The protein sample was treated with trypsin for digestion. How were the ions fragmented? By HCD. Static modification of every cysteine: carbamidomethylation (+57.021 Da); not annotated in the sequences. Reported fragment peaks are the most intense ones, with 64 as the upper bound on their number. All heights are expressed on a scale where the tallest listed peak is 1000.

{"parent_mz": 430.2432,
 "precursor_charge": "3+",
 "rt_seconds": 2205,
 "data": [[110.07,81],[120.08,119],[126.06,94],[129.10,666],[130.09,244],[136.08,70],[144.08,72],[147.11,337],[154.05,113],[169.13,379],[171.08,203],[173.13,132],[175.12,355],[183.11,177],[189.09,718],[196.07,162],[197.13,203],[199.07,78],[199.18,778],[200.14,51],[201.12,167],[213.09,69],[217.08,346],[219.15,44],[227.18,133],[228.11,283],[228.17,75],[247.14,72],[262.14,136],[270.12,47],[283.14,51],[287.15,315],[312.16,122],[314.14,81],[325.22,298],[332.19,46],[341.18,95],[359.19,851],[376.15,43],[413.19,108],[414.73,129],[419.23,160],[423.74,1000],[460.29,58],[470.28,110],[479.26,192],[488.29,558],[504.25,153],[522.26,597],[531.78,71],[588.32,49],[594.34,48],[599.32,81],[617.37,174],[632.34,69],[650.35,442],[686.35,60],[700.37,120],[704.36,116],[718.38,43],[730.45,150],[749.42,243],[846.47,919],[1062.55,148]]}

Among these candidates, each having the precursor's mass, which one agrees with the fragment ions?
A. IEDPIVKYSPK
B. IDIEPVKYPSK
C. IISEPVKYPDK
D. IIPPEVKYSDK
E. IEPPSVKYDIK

Chosen: C (IISEPVKYPDK). Matched b and y fragment ions: 2 for A, 2 for B, 12 for C, 6 for D and 2 for E.

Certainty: 99%
Peak identities: 423.74: y7++, 846.47: y7+, 359.19: y3+, 199.18: a2+, 189.09: int(SE-CO), 129.10: y1-H2O+, 522.26: y4+, 488.29: int(PVKY), 650.35: y5+, 169.13: int(PV-CO), 217.08: int(SE), 147.11: y1+, 325.22: int(PVK), 130.09: y1-NH3+, 749.42: y6+, 197.13: int(PV), 479.26: y8-H2O++, 183.11: int(IS-H2O), 201.12: int(IS), 504.25: y4-H2O+, 1062.55: y9+, 262.14: y2+, 227.18: b2+, 173.13: int(IS-CO), 414.73: y7-H2O++, 700.37: int(PVKYPD), 341.18: y3-H2O+, 314.14: int(SEP), 199.07: int(SE-H2O), 228.17: int(VK), 531.78: y9++, 136.08: imm(Y), 213.09: int(PD), 632.34: y5-H2O+, 588.32: y10++, 376.15: int(YPD)